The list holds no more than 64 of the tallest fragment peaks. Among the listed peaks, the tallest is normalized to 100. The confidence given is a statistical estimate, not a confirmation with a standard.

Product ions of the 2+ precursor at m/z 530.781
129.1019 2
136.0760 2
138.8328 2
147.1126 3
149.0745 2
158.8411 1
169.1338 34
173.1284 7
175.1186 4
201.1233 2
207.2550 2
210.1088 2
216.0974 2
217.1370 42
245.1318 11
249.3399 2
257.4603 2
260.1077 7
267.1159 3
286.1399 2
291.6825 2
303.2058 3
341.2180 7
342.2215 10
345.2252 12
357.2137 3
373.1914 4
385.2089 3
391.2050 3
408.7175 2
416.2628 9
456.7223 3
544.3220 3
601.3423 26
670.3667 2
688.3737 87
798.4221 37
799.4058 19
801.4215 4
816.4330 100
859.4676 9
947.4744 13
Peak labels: y1 (175.12) | y3 (345.23) | y4 (416.26) | y5 (544.32) | y6 (601.34) | y7 (688.37) | y8 (816.43) | y8++ (408.72) | y9 (947.47) | b2 (245.13) | b3 (373.19) | y7-H2O (670.37) | y8-H2O (798.42) | y8-NH3 (799.41) | a2 (217.14) | QS internal (216.10) | MQ internal (260.11)
ID: LMQSGQAGLR
Est. probability: 99%
Other contenders: none found
Modifications: none; Formula: C43H77N15O14S; Calculated mass: 1059.5495 Da

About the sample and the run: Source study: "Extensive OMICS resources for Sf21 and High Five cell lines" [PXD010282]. Species in the dataset: Spodoptera frugiperda and Trichoplusia ni. Sample details: strain: High Five; material: cells; extract: tryptic peptides, high pH reversed-phase prefractionated; method: MaxQuant Andromeda peak list, HCD FTMS. Digest: trypsin. Fragment peaks have been charge-reduced to 1+ wherever their charge could be determined.